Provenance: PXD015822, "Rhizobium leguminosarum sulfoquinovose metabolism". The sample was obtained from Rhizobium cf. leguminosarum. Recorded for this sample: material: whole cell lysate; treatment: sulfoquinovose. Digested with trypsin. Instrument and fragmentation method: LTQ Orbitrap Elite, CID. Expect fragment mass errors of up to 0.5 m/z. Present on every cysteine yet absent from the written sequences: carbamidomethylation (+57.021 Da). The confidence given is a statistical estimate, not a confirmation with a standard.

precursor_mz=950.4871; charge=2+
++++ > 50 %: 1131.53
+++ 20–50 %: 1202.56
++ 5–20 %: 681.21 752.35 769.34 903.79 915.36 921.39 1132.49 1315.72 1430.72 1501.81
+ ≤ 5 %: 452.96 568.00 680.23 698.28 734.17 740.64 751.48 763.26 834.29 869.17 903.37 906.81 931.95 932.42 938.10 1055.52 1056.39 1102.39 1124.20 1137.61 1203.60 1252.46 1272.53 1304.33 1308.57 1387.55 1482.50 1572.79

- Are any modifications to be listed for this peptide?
  None to report.

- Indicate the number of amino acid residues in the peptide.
  It has 20 residues.

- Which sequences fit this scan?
  ANAAAADLAPLSADVMAATR (confidence 0.90)

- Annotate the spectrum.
  - y11, 1131.53
- y12, 1202.56
- b9, 769.34
- b9-NH3, 752.35
- y19++, 915.36
- b8-NH3, 681.21
- y14, 1430.72
- y11 13C, 1132.49
- y13, 1315.72
- y9, 921.39
- y15, 1501.81
- b8, 698.28
- y12 13C, 1203.60
- y9-H2O, 903.37
- y8, 834.29
- b8-H2O, 680.23
- b13, 1137.61
- b14, 1252.46
- y7, 763.26
- y16, 1572.79

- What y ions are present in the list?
  y7, y8, y9, y11, y12, y13, y14, y15, y16 and y19.

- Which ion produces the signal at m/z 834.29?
  That peak, m/z 834.29, is y8: the last 8 residues (ADVMAATR), charge 1+.